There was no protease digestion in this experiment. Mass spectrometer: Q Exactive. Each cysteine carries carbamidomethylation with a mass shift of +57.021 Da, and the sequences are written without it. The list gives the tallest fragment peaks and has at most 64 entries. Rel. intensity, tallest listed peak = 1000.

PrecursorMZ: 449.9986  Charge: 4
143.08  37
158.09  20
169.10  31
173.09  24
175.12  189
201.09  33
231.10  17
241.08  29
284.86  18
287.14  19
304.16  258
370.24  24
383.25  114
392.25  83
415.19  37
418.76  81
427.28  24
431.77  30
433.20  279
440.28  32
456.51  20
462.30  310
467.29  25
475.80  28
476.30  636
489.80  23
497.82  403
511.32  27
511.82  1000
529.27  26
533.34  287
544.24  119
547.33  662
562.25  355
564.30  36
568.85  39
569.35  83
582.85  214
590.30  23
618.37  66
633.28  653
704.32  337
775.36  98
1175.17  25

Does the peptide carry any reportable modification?
Nope.

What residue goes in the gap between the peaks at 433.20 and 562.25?
The observed gap, 129.05, agrees with the residue mass of glutamate (E), 129.04.

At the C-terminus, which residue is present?
Arginine (R).

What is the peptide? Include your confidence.
KRRAVATPAAAAAEEER (99%)

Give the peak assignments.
{"143.08": "AA internal", "158.09": "y1-NH3+", "169.10": "PA internal", "173.09": "AT internal", "175.12": "y1+", "201.09": "AE internal", "287.14": "y2-NH3+", "304.16": "y2+", "383.25": "b7-H2O++", "392.25": "b7++", "415.19": "y3-H2O+", "431.77": "b8-H2O++", "433.20": "y3+", "467.29": "b9-H2O++", "476.30": "b9++", "511.82": "b10++", "544.24": "y4-H2O+", "547.33": "b11++", "562.25": "y4+", "582.85": "b12++", "618.37": "b13++", "633.28": "y5+", "704.32": "y6+", "775.36": "y7+"}

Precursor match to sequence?
0.0 ppm, based on a calculated m/z of 449.9986.

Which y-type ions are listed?
y1, y2, y3, y4, y5, y6 and y7.

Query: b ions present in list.
b7, b9, b10, b11, b12 and b13.

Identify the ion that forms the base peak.
Peak at m/z 511.82, assigned b10++: the first 10 residues (KRRAVATPAA), charge 2+.